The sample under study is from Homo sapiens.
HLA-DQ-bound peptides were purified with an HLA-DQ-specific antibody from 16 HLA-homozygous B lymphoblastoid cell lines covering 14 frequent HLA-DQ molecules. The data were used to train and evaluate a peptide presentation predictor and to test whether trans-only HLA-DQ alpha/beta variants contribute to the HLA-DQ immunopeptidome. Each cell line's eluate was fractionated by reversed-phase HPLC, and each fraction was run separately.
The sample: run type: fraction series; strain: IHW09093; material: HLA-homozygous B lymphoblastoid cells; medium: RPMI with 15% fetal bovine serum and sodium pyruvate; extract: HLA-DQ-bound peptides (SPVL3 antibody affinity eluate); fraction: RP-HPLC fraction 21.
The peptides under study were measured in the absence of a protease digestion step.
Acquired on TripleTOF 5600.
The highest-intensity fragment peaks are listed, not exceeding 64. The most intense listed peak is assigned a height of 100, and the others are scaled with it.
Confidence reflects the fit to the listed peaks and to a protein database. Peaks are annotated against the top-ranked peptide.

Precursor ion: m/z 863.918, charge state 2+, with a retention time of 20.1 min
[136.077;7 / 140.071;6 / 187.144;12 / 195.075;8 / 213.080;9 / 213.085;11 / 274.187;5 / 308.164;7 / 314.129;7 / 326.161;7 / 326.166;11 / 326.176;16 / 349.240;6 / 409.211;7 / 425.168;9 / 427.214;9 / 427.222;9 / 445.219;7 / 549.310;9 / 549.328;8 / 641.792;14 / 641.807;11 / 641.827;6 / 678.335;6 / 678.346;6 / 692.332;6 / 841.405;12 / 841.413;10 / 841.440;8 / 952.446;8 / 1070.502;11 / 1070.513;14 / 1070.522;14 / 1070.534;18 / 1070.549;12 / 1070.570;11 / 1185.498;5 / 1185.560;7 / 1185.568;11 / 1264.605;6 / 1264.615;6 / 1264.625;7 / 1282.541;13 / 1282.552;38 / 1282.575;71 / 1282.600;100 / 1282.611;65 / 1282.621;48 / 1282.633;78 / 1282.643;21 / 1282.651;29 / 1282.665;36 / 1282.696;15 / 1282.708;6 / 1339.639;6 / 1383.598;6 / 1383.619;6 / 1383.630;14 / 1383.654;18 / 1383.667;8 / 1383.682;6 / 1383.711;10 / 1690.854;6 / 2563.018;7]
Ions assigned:
136.077,Y immonium
213.085,b2-H2O
274.187,y2
314.129,int TPD
326.176,b3-H2O
427.222,b4-H2O
445.219,b4
549.310,y4
641.807,y10²⁺
678.346,y5
692.332,y11²⁺
841.413,y6
952.446,y7-NH3
1070.522,y8
1185.560,y9
1264.605,y10-H2O
1282.611,y10
1383.654,y11
Sequences that fit: {"ETLTPDTQYEFQVR": "99%"}
Modified residues: none
Backbone bonds with an ion: 8 of 13
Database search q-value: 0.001
From protein: Interleukin-2 receptor subunit beta (IL2RB, P14784)
Taxon: Homo sapiens
Precursor neutral mass: 1725.821 Da